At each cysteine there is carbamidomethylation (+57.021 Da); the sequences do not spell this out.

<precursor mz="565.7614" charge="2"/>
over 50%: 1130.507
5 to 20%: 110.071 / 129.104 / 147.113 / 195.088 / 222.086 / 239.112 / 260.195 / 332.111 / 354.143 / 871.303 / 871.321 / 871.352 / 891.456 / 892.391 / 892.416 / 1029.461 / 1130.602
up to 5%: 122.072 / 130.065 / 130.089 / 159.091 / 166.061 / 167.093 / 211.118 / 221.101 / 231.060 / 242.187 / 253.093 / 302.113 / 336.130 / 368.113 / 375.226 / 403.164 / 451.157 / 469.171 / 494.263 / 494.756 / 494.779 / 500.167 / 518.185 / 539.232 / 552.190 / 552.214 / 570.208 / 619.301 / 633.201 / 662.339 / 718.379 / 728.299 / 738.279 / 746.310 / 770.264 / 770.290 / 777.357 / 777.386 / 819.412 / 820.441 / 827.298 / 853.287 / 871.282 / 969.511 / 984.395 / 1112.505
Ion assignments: 147.11 = y_1+; 260.20 = y_2+; 375.23 = y_3+; 662.34 = y_5+; 777.39 = y_6+; 892.42 = y_7+; 1029.46 = y_8+; 239.11 = b_2+; 354.14 = b_3+; 469.17 = b_4+; 570.21 = b_5+; 871.32 = b_7+; 984.40 = b_8+; 129.10 = y_1-H2O+; 130.09 = y_1-NH3+; 242.19 = y_2-H2O+; 221.10 = b_2-H2O+; 336.13 = b_3-H2O+; 451.16 = b_4-H2O+; 552.21 = b_5-H2O+; 738.28 = b_6-H2O+; 853.29 = b_7-H2O+; 211.12 = a_2+; 1130.51 = precursor+; 332.11 = internal DDT; 403.16 = internal DTW; 518.19 = internal DDTW; 110.07 = H immonium; 159.09 = W immonium
Sequences that fit:
#1 THDDTWDIK, 0.90
Modifications: none | Elemental formula: C49H71N13O18 | Theoretical neutral mass: 1129.5040 Da | Error: +3.8 ppm | Measured neutral mass: 1129.508 Da | Order not shown by the fragments: none

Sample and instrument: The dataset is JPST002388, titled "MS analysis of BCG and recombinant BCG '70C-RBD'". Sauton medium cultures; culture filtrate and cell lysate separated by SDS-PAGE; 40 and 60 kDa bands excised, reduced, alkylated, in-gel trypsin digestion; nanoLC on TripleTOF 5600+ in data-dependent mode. Recorded for this sample: organism: Mycobacterium bovis BCG; medium: Sauton medium; extract: SDS-PAGE gel band, in-gel trypsin digest. Digestion protease: trypsin. What were the spectra measured on? TripleTOF 5600.